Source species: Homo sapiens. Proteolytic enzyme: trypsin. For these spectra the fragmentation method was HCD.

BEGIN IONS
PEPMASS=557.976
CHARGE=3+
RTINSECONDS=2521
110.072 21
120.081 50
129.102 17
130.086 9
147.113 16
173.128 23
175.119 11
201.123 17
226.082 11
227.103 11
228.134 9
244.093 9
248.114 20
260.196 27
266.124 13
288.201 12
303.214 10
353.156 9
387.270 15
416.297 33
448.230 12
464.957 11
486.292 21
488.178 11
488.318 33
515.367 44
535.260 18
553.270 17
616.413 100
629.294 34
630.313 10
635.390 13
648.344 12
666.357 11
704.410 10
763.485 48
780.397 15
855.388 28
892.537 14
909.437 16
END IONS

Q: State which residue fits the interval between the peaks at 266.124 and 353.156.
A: The residue mass of serine (S) is 87.032, which matches the gap of 87.032.

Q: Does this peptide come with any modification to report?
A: The answer is no.

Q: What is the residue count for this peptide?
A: Length: 15 residues.

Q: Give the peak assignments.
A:
147.113 → y(1) +K
303.214 → y(2) +R
416.297 → y(3) +I
515.367 → y(4) +V
616.413 → y(5) +T
763.485 → y(6) +F
266.124 → b(3) +GAH
353.156 → b(4) +S
553.270 → b(6) +LS
666.357 → b(7) +L
780.397 → b(8) +N
909.437 → b(9) +E
129.102 → y(1)-H2O
130.086 → y(1)-NH3
248.114 → b(3)-H2O
448.230 → b(5)-H2O
535.260 → b(6)-H2O
648.344 → b(7)-H2O
173.128 → int SL-CO
201.123 → int SL
226.082 → int NE-H2O
228.134 → int LN
244.093 → int NE
110.072 → Imm-H
120.081 → Imm-F

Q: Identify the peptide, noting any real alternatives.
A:
1) GAHSLSLNEFTVIRK	99%

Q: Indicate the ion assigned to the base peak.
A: The signal at m/z 616.413 corresponds to y(5), namely the last 5 residues (TVIRK), charge 1+.